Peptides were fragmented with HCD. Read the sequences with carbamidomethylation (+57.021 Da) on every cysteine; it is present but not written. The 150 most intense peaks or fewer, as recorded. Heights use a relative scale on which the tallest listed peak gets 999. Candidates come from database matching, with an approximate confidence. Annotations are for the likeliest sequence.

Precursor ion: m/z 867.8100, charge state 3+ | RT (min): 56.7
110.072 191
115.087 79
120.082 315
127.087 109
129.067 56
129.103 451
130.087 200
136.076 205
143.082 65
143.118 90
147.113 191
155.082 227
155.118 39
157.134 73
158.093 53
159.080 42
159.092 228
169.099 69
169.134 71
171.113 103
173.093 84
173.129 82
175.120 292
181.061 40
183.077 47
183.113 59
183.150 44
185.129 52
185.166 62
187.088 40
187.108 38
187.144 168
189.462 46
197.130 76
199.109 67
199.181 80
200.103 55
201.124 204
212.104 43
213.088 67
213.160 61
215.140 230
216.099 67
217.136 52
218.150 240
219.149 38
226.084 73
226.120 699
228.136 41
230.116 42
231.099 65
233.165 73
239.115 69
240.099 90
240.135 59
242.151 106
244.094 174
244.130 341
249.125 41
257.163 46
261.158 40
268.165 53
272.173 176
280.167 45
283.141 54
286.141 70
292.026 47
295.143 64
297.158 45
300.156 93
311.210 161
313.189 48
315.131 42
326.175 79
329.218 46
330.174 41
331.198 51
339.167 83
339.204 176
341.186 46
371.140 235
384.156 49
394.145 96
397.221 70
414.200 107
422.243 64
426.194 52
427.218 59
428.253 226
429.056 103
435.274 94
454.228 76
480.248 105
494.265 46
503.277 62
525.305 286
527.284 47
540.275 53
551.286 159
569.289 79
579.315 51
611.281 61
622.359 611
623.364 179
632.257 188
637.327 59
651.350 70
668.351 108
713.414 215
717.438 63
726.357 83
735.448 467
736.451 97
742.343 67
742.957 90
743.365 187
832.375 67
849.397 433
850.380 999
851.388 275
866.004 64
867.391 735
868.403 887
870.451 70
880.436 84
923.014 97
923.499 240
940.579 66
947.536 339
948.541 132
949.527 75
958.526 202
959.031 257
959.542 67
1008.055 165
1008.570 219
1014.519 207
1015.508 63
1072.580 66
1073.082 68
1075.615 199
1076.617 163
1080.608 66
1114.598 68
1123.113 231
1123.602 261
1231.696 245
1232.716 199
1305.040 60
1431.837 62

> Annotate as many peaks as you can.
{"147.113": "y1 +K", "331.198": "y3 +PS", "428.253": "y4 +P", "525.305": "y5 +P", "622.359": "y6 +P", "735.448": "y7 +L", "947.536": "y9 +PD", "1075.615": "y10 +K", "1231.696": "y12 +GV", "1431.837": "y14 +SL", "866.004": "y17^2 +GIE", "923.014": "y18^2 +N", "958.526": "y19^2 +A", "1008.055": "y20^2 +V", "1072.580": "y21^2 +E", "1123.113": "y22^2 +T", "143.082": "b2 +AA", "244.130": "b3 +T", "129.103": "y1-18", "130.087": "y1-17", "313.189": "y3-18", "717.438": "y7-18", "949.527": "y19-18^2", "1114.598": "y22-17^2", "226.120": "b3-18", "339.204": "b4-18", "569.289": "b6-18", "668.351": "b7-18", "115.087": "a2", "300.156": "internal EVA", "326.175": "internal PDL", "341.186": "internal KPD", "414.200": "internal EVAN", "623.364": "y6 isotope", "736.451": "y7 isotope", "948.541": "y9 isotope", "959.031": "y19^2 isotope", "1073.082": "y21^2 isotope", "1076.617": "y10 isotope"}

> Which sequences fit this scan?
{"AATLTEVANGIESLGVKPDLPPPPSK": 0.99}

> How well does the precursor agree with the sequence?
The expected m/z is 867.8093, making the error +0.8 ppm.

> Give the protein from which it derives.
Host cell factor 1 (HCFC1, P51610), residues 1778 to 1803.